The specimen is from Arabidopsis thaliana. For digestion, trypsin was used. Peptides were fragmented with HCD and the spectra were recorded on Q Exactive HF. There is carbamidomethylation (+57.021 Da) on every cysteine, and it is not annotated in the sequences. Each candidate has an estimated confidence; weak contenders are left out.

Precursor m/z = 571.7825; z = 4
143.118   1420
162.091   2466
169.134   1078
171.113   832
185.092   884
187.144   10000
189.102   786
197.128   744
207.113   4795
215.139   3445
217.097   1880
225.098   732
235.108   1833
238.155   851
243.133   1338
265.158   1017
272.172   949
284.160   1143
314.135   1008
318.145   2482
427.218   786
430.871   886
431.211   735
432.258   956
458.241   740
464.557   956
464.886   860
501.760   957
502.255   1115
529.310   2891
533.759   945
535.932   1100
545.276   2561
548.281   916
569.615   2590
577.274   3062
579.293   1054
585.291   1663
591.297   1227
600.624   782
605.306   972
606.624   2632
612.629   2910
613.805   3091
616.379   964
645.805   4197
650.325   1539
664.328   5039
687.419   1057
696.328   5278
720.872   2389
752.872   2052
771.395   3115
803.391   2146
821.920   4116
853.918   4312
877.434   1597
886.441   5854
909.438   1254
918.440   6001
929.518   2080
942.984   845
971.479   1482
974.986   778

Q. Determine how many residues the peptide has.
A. Residue count: 20.

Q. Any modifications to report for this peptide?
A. Yes, oxidation on M14.

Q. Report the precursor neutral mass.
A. Multiplying (m/z − 1.00728) by 4 gives a neutral mass of 2283.101 Da.

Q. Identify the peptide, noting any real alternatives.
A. FSTIETTLTHSSPM[+15.9949]SYGRPR (0.99)

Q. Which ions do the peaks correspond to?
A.
ion	m/z
y2	272.172
y9 2+	533.759
y10 2+	577.274
y11 2+	645.805
y11 3+	430.871
y12 2+	696.328
y12 3+	464.557
y13 2+	752.872
y13 3+	502.255
y14 2+	803.391
y14 3+	535.932
y15 2+	853.918
y15 3+	569.615
y16 2+	918.440
y16 3+	612.629
y17 2+	974.986
y17 3+	650.325
b2	235.108
y9-CH4SO 2+	501.760
y10-CH4SO 2+	545.276
y11-CH4SO 2+	613.805
y12-CH4SO 2+	664.328
y13-CH4SO 2+	720.872
y14-CH4SO 2+	771.395
y15-CH4SO 2+	821.920
y16-CH4SO 2+	886.441
y16-H2O 2+	909.438
y17-CH4SO 2+	942.984
b2-H2O	217.097
b3-H2O	318.145
a2	207.113
SP internal	185.092
TI-CO internal	187.144
TI-H2O internal	197.128
TI internal	215.139
HS internal	225.098
IE internal	243.133
STIE internal	431.211

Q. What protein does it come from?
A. 12S seed storage protein CRB (CRB, P15456), residues 435 to 454.

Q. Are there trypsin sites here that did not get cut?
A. No missed sites.